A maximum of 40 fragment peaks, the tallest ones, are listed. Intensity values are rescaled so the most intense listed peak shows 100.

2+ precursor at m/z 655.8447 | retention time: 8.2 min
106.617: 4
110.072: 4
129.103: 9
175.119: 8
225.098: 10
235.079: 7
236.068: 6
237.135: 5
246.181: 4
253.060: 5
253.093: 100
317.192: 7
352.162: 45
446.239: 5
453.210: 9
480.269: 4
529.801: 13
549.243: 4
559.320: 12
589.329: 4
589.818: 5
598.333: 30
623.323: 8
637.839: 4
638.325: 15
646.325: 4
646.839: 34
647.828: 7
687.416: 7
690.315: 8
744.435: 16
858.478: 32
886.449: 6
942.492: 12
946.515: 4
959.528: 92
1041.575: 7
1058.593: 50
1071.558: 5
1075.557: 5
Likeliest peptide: DHVTNGKLEAAR
Confidence in the match: near certain
Mods: none | Monoisotopic mass: 1309.6739 Da | Precursor mass error: +0.8 ppm | Share of listed intensity explained: 85% | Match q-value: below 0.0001 | From protein: MotA/TolQ/ExbB proton channel (Celly_2039, F0RDV0) | Residues: 77-88 | Precursor neutral mass: 1309.675 Da
Ions assigned: 253.093: b2 | 959.528: y9 | 1058.593: y10 | 352.162: b3 | 646.839: prec-H2O^2+ | 858.478: y8 | 598.333: y11^2+ | 744.435: y7 | 529.801: y10^2+ | 942.492: y9-NH3 | 559.320: y5 | 225.098: a2 | 453.210: b4 | 175.119: y1 | 1041.575: y10-NH3 | 317.192: y3 | 235.079: b2-H2O | 687.416: y6 | 446.239: y4 | 589.818: y11-NH3^2+ | 237.135: int HV | 480.269: y9^2+ | 549.243: b5-H2O | 110.072: Imm-H | 589.329: y11-H2O^2+

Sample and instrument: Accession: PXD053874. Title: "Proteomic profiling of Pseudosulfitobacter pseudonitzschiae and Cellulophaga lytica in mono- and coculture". Organisms in this study: Cellulophaga lytica and Pseudosulfitobacter pseudonitzschiae. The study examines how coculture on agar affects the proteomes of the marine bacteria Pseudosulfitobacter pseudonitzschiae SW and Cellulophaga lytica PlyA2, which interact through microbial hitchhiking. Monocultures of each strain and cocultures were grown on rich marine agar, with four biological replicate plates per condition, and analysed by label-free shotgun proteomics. Conditions of this sample: material: cells from agar colonies; medium: RMAR agar (1.2% agar). Proteolysis was carried out with trypsin. Measured on Orbitrap Exploris 480 (HCD).